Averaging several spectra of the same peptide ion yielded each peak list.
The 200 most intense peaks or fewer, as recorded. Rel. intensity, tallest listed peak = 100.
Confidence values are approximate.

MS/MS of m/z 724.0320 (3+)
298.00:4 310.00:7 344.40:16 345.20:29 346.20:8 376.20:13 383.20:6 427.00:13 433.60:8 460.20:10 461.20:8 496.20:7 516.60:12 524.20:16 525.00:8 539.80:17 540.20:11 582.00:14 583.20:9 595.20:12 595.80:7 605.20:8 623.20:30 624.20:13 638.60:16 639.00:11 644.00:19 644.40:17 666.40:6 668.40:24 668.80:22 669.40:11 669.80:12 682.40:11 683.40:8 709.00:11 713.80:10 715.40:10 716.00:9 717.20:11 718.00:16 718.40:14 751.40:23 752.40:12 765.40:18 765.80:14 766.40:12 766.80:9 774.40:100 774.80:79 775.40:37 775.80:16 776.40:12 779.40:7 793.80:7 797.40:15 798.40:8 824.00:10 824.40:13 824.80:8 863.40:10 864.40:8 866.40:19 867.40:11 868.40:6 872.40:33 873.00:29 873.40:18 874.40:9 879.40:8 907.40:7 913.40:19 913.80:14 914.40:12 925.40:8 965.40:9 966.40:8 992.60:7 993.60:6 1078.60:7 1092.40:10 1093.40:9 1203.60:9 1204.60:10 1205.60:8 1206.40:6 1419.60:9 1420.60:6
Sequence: Q(pyro)EWPVPDKELVDKYDGLR, 99%
PTMs: cyclisation to pyroglutamate on Q1
Chemical formula: C99H148N24O31
Theoretical neutral mass: 2169.0742 Da
Bond coverage: 9 of 17
Order not fixed by the main ion series: Q1-W3, V5-D7, K8-E9, K13-Y14, G16-R18
Peak annotations: 345.20 -> y3 | 376.20 -> y6^2 | 460.20 -> y4 | 496.20 -> a4 | 516.60 -> y13^3 or b13^3 | 524.20 -> b4 | 539.80 -> y9^2 | 623.20 -> y5 or b5 | 644.00 -> b11-18^2 or y16^3 | 668.40 -> y11^2 | 751.40 -> y6 | 752.40 -> y6 M+1 | 765.40 -> b13-18^2 or y13-18^2 | 774.40 -> y13^2 or b13^2 | 824.40 -> y14^2 | 866.40 -> y7 | 867.40 -> y7 M+1 | 872.40 -> y15^2 | 913.40 -> b15^2 | 965.40 -> y8 or y16^2 | 1078.60 -> y9 | 1092.40 -> b9 | 1205.60 -> b10 | 1206.40 -> b10 M+1 | 1419.60 -> b12 | 1420.60 -> b12 M+1

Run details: The sample under study is from Danio rerio. The method of fragmentation was CID. Fragment tolerance: 0.5 m/z.